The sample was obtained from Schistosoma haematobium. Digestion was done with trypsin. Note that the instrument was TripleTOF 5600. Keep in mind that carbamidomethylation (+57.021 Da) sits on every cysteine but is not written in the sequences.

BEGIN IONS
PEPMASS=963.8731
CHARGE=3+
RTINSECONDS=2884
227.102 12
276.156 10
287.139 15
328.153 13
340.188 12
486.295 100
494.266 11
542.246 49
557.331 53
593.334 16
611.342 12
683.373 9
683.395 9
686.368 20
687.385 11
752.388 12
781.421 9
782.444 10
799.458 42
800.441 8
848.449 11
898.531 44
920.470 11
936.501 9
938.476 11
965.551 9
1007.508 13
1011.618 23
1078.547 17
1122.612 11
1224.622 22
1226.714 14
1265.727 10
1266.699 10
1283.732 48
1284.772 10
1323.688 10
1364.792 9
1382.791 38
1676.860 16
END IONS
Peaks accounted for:
276.156,y2 +EK
486.295,y4 +PL
557.331,y5 +A
686.368,y6 +E
799.458,y7 +L
898.531,y8 +V
1011.618,y9 +L
1226.714,y11 +NT
1283.732,y12 +G
1382.791,y13 +V
611.342,b6
936.501,b9 +DPL
1122.612,b11 +SV
782.444,y7-17
1265.727,y12-18
1266.699,y12-17
1364.792,y13-18
683.395,y13-17^2
494.266,b5-18
593.334,b6-18
227.102,int(PE)
287.139,int(SAQ)
328.153,int(PET)
340.188,int(IPE)
542.246,int(PETVD)
Putative peptide: AIPETVDPLSVSAQVVGNTLVLEAPLEK (90%)
Mass error: +7.9 ppm
Cleavages seen: 13 of 27
Neutral mass: 2888.597 Da
Termini: one end was not made by the enzyme